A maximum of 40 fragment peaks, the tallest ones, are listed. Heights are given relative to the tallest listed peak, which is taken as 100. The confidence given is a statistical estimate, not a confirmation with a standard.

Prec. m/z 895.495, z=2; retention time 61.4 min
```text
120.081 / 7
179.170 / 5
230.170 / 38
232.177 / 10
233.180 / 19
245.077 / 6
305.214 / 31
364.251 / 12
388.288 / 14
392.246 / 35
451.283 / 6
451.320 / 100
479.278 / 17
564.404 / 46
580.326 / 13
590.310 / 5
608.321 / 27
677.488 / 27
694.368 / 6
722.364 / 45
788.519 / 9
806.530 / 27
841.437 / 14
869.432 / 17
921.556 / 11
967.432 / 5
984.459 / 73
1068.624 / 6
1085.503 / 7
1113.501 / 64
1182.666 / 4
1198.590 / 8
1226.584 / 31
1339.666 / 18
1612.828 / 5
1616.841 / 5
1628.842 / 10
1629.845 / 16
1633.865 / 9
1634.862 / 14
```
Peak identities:
120.081 F immonium
245.077 internal DE
305.214 whole tag
364.251 a1
392.246 b1
451.283 a2
451.320 y1
479.278 b2
564.404 y2
580.326 a3
590.310 b3-H2O
608.321 b3
677.488 y3
694.368 a4
722.364 b4
788.519 y4-H2O
806.530 y4
841.437 a5
869.432 b5
921.556 y5
967.432 b6-NH3
984.459 b6
1068.624 y6
1085.503 a7
1113.501 b7
1182.666 y7
1198.590 a8
1226.584 b8
1339.666 b9
Top candidate: (tmtpro)-SSENFDELLK(tmtpro)
Posterior probability: 0.99
Formula: C67[13C]14H130N14[15N]4O26; Monoisotopic mass: 1788.9755 Da; Backbone bonds with an ion: 9 of 9; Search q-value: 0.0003; Species: Rattus norvegicus; Measured neutral mass: 1788.975 Da; Stretches of unproven order: none

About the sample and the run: organism=Rattus norvegicus. Proteolysis was carried out with trypsin. Setup: Orbitrap Fusion, HCD.